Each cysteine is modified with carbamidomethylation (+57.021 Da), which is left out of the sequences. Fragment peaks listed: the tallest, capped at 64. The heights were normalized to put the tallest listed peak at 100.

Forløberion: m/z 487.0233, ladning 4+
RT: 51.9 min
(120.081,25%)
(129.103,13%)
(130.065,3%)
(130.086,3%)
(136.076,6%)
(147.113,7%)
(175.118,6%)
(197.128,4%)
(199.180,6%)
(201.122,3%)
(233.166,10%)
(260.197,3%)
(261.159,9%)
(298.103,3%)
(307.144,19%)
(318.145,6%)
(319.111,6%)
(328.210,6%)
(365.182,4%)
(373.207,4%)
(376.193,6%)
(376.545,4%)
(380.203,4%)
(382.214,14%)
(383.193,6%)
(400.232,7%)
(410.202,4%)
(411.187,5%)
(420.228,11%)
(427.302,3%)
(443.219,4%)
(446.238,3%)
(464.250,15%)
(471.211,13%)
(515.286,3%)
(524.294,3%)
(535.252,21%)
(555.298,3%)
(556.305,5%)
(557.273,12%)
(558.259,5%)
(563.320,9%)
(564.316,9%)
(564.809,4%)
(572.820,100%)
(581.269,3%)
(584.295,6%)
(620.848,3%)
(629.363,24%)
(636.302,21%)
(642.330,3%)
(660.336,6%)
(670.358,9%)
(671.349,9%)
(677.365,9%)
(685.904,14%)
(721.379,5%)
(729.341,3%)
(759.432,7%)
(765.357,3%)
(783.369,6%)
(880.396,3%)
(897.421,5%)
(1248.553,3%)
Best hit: QGEIFLLPARVPHSPQR
Confidence in the match: 0.99
Other candidates: -
Theoretical neutral mass: 1944.0694 Da
Cleavages seen: 9 of 16
From protein: 3-hydroxyanthranilate 3,4-dioxygenase (Haao, Q78JT3)
Location: 79-95
Protein's organism: Mus musculus
Measured neutral mass: 1944.064 Da
Residues whose order the peaks leave open: Q1-I4, A9-R10, P12-S14, P15-Q16
Peaks accounted for: y_1+ = 175.118, y_3+ = 400.232, y_6+ = 721.379, y_9++ = 524.294, y_10++ = 572.820, y_10+++ = 382.214, y_11++ = 629.363, y_12++ = 685.904, y_13++ = 759.432, b_10++ = 563.320, y_9-H2O++ = 515.286, y_10-NH3++ = 564.316, y_11-NH3++ = 620.848, b_3-NH3+ = 298.103, b_4-H2O+ = 410.202, b_4-NH3+ = 411.187, b_5-H2O+ = 557.273, b_5-NH3+ = 558.259, b_6-H2O+ = 670.358, b_6-NH3+ = 671.349, internal VP = 197.128, internal IF-CO = 233.166, internal IF = 261.159, imm. F = 120.081
Likely co-fragmented peptide: KTSFVNFTDICK (3+, m/z 487.25): y_1+ = 147.113, y_2+ = 307.144, y_3+ = 420.228, b_4+ = 464.250, y_4+ = 535.252, y_5+ = 636.302, b_6+ = 677.365, y_6+ = 783.369

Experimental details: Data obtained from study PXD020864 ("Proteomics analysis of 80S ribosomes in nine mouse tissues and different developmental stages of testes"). Species: Mus musculus. The study profiles the protein composition of 80S monosomes purified from nine adult mouse tissues to look for tissue-specific ribosome heterogeneity. It also profiles testes at 1, 2, 3 and 4 weeks after birth to follow ribosome composition during testis development. Experimental condition: material: liver; time: adult; extract: 80S ribosome (monosome) proteins. Protease for the digest: trypsin. Instrument = Orbitrap Fusion Lumos; fragmentation = HCD.